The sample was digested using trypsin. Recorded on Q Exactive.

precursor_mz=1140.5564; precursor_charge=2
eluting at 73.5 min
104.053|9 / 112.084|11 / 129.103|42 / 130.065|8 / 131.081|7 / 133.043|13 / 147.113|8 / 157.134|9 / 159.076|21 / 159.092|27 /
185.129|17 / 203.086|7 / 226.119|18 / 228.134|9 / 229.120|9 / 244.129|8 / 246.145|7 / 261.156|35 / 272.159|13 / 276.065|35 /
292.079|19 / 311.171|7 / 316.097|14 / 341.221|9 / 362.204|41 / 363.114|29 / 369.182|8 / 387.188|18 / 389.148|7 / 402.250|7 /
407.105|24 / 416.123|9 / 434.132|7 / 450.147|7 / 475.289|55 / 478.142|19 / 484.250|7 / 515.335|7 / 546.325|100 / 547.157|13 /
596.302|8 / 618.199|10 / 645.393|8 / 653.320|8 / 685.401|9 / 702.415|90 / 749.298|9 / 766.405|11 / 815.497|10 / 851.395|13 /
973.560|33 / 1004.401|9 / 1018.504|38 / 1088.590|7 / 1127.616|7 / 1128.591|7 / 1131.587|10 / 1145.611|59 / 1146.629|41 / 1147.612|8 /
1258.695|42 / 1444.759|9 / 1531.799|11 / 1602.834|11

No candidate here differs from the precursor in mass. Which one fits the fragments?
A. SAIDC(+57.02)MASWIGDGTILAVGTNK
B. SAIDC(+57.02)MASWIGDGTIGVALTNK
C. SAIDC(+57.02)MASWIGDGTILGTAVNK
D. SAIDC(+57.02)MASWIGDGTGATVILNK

Option B, SAIDC(+57.02)MASWIGDGTIGVALTNK. b and y ions that find a matching peak: 17 for A, 20 for B, 16 for C and 15 for D.

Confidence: almost certain
What each peak is: y1 = 147.113 | y2 = 261.156 | y3 = 362.204 | y4 = 475.289 | y5 = 546.325 | y6 = 645.393 | y7 = 702.415 | y8 = 815.497 | y10 = 973.560 | y11 = 1088.590 | y12 = 1145.611 | y13 = 1258.695 | y14 = 1444.759 | y15 = 1531.799 | y15^2 = 766.405 | y16 = 1602.834 | b2 = 159.076 | b3 = 272.159 | b4 = 387.188 | b7 = 749.298 | y1-H2O = 129.103 | y2-NH3 = 244.129 | y7-NH3 = 685.401 | y12-H2O = 1127.616 | y12-NH3 = 1128.591 | b4-H2O = 369.182 | b9-H2O = 1004.401 | a2 = 131.081 | internal AI-CO = 157.134 | internal AI = 185.129 | internal MA = 203.086 | internal GVA = 228.134 | internal ID = 229.120 | internal DC(+57.02) = 276.065 | internal C(+57.02)M = 292.079 | internal IGVA = 341.221 | internal C(+57.02)MA = 363.114 | internal IDC(+57.02) = 389.148 | internal DC(+57.02)M = 407.105 | internal C(+57.02)MAS = 450.147 | internal DC(+57.02)MA = 478.142 | immonium M = 104.053 | immonium C(cam) = 133.043 | immonium W = 159.092